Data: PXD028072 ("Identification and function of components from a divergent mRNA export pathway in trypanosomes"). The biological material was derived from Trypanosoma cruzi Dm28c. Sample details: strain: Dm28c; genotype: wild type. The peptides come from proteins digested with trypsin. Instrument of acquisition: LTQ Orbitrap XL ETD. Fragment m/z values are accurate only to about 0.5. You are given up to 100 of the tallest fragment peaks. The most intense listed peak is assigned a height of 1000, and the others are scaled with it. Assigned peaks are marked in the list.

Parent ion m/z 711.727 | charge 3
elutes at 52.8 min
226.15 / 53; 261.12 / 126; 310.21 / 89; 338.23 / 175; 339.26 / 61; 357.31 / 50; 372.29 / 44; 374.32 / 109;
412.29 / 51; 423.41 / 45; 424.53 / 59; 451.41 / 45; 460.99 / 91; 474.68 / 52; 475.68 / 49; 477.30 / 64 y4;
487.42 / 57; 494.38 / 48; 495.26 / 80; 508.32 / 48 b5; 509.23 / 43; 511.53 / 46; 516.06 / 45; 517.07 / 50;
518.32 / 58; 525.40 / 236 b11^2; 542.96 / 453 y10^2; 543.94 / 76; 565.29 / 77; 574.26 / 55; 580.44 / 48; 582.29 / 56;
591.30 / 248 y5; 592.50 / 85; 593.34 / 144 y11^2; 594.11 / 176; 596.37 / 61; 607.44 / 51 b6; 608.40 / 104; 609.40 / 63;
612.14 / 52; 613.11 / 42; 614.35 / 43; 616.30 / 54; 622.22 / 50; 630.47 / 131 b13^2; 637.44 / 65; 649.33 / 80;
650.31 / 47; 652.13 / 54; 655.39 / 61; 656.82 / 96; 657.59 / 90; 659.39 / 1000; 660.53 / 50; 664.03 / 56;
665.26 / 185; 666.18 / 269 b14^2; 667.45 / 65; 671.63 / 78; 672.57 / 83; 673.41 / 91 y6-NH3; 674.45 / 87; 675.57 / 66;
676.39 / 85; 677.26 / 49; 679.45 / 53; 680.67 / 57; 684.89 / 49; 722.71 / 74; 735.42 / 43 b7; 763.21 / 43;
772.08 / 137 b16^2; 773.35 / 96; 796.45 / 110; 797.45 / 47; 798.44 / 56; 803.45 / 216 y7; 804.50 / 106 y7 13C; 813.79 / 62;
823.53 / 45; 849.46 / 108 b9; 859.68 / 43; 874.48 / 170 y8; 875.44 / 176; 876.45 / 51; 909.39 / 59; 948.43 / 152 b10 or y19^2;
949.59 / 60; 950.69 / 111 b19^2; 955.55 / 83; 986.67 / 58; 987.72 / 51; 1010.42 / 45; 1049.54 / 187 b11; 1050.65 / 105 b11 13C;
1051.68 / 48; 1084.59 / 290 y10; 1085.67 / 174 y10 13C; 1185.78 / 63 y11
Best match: THLGVVQGGVTPLALVNNESK (confident, 99%)
Mods: none; Matched intensity: 37%; Cleavages seen: 11 of 20; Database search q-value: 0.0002; Protein: proline--tRNA ligase (TCDM_05295, V5AZ66); Location: 181-201; Neutral mass: 2132.159 Da